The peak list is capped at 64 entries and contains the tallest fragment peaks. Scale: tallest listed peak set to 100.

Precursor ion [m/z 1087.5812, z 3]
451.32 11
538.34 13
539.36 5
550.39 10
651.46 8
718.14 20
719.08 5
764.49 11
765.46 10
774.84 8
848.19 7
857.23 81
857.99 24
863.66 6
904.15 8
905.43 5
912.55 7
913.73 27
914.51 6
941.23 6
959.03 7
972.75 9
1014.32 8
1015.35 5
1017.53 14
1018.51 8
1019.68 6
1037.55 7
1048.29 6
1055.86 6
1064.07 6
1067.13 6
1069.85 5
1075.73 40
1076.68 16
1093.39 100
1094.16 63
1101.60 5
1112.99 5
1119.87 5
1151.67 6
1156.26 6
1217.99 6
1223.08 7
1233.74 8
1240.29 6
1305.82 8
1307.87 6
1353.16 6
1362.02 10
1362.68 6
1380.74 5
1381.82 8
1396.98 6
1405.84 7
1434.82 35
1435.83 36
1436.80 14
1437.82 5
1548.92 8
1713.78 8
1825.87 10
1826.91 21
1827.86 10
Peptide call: (+304.21)-NQEDLLSEFGQ(+0.98)FLPDANSSVLLSK(+304.21)
ID confidence: 0.70
Not ruled out: (+304.21)-NQEDLLSEFGQFLPDAN(+0.98)SSVLLSK(+304.21), 0.10
Positional isomers that this scan does not fully resolve.
Measured neutral mass: 3259.722 Da
Assigned peaks for the first candidate:
451.32 11 y1+
538.34 13 y2+
539.36 5 y2+ M+1
550.39 10 unassigned
651.46 8 y3+
718.14 20 y11++
719.08 5 unassigned
764.49 11 y4+
765.46 10 unassigned
774.84 8 unassigned
848.19 7 y13++
857.23 81 b12++
857.99 24 unassigned
863.66 6 y5+
904.15 8 unassigned
905.43 5 unassigned
912.55 7 y14++
913.73 27 b13++
914.51 6 unassigned
941.23 6 y15++
959.03 7 unassigned
972.75 9 unassigned
1014.32 8 unassigned
1015.35 5 unassigned
1017.53 14 b6+
1018.51 8 b6+ M+1
1019.68 6 unassigned
1037.55 7 y7+
1048.29 6 unassigned
1055.86 6 unassigned
1064.07 6 unassigned
1067.13 6 unassigned
1069.85 5 unassigned
1075.73 40 unassigned
1076.68 16 unassigned
1093.39 100 unassigned
1094.16 63 unassigned
1101.60 5 unassigned
1112.99 5 unassigned
1119.87 5 unassigned
1151.67 6 y8+
1156.26 6 b18++
1217.99 6 unassigned
1223.08 7 unassigned
1233.74 8 b8+
1240.29 6 unassigned
1305.82 8 b21++
1307.87 6 unassigned
1353.16 6 b22-H2O++
1362.02 10 b22++
1362.68 6 unassigned
1380.74 5 b9+
1381.82 8 unassigned
1396.98 6 unassigned
1405.84 7 b23++
1434.82 35 y11+
1435.83 36 y11+ M+1
1436.80 14 unassigned
1437.82 5 unassigned
1548.92 8 unassigned
1713.78 8 b12+
1825.87 10 unassigned
1826.91 21 b13+
1827.86 10 b13+ M+1

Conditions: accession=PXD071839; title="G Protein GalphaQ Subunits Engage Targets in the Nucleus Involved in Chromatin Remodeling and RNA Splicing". Sample origin: Homo sapiens. Protease: trypsin. Fragmentation: CID; instrument: Orbitrap Fusion. Fragment m/z values are accurate only to about 0.5.